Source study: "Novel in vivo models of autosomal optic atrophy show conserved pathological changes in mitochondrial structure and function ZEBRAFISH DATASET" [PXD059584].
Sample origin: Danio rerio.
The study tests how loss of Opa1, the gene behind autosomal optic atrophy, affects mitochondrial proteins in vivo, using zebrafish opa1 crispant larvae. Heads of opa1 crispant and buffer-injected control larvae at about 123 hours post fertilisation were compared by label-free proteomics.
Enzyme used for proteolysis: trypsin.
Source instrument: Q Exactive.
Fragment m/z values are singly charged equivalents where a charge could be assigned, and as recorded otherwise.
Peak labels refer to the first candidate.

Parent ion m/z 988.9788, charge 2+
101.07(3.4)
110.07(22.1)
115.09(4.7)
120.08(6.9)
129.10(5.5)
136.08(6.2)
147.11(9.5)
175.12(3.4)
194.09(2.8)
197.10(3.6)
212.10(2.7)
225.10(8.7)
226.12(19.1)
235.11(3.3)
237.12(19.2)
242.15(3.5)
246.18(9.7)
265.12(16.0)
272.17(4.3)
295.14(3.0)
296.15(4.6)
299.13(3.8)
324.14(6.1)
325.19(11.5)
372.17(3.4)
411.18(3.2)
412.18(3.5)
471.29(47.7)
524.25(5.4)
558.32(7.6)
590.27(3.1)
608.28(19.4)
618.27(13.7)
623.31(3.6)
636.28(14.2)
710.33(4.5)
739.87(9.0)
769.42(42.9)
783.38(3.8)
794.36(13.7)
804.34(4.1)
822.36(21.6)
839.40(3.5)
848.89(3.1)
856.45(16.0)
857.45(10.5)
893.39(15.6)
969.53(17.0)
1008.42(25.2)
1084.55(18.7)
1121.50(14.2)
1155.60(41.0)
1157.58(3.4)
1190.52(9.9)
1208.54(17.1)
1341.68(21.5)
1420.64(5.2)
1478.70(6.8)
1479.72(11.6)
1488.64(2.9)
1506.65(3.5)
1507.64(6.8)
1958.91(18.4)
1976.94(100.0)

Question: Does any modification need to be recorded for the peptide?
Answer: The answer is no.

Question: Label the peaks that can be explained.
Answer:
* 1976.94 = precursor+
* 471.29 = y4+
* 769.42 = y7+
* 1155.60 = y11+
* 1008.42 = b8+
* 110.07 = imm(H)
* 822.36 = b6+
* 1341.68 = y12+
* 608.28 = a5+
* 237.12 = a2+
* 226.12 = internal PQ
* 1084.55 = y10+
* 1208.54 = b10+
* 969.53 = y9+
* 856.45 = y8+
* 265.12 = b2+
* 893.39 = b7+
* 636.28 = b5+
* 1121.50 = b9+
* 618.27 = b5-H2O+
* 794.36 = a6+
* 325.19 = internal PQV
* 1190.52 = b10-H2O+
* 246.18 = y2+
* 147.11 = y1+
* 739.87 = y13++
* 225.10 = internal SH
* 558.32 = y5+
* 120.08 = imm(F)
* 136.08 = imm(Y)
* 324.14 = internal HW
* 129.10 = y1-H2O+
* 524.25 = internal PNSPQ
* 296.15 = internal HW-CO
* 710.33 = b12++
* 804.34 = b6-H2O+
* 299.13 = internal SPN
* 197.10 = internal SH-CO
* 412.18 = b3+
* 1506.65 = b13+
* 101.07 = imm(Q)
* 372.17 = internal FSH
* 235.11 = internal FS
* 411.18 = internal SHW
* 1488.64 = b13-H2O+
* 212.10 = internal PN

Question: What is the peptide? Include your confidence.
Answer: TYFSHWADLSPNSPQVK (near certain, 99%)

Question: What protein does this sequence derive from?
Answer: Hbae3 protein (hbae3, Q7ZYZ4), residues 42 to 58.

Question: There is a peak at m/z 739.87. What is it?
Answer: m/z 739.87 is y13++: the last 13 residues (HWADLSPNSPQVK), charge 2+.